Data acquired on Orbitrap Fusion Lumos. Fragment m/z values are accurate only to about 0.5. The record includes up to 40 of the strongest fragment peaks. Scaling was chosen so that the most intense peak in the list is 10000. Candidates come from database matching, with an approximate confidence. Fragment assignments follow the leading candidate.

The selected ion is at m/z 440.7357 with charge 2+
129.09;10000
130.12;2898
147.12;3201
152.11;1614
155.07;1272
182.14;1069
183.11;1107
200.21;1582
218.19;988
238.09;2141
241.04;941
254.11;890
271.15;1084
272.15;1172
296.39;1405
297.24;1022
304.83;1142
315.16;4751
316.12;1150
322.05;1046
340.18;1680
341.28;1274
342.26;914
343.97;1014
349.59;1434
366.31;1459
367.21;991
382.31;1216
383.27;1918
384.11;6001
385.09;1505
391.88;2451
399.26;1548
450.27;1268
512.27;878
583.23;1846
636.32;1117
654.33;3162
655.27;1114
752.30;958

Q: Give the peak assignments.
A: y1-H2O at 129.09, y1 at 147.12, b2-H2O at 182.14, b2-NH3 at 183.11, y2 at 218.19, b3-NH3 at 254.11, b3 at 271.15, y3 at 315.16, b4-NH3 at 382.31, y4-H3PO4 at 384.11, y4-H3PO4 M+1 at 385.09, prec-H3PO4++ at 391.88, b4 at 399.26, y5-H3PO4 at 512.27, y6-H3PO4 at 583.23, b7-H3PO4 at 636.32, y7-H3PO4 at 654.33, y7-H3PO4 M+1 at 655.27, y7 at 752.30

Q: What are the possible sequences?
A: KAAKS(ph)PAK (99%)

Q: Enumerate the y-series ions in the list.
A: y1, y2, y3 and y7.

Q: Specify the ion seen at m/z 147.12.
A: The peak at m/z 147.12 is the ion y1, which here means the last residue (K), charge 1+.

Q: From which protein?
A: Histone H1.5 (H1-5, P43276), residues 182 to 189 (shared; other genes: 1).

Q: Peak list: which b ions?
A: b3 and b4.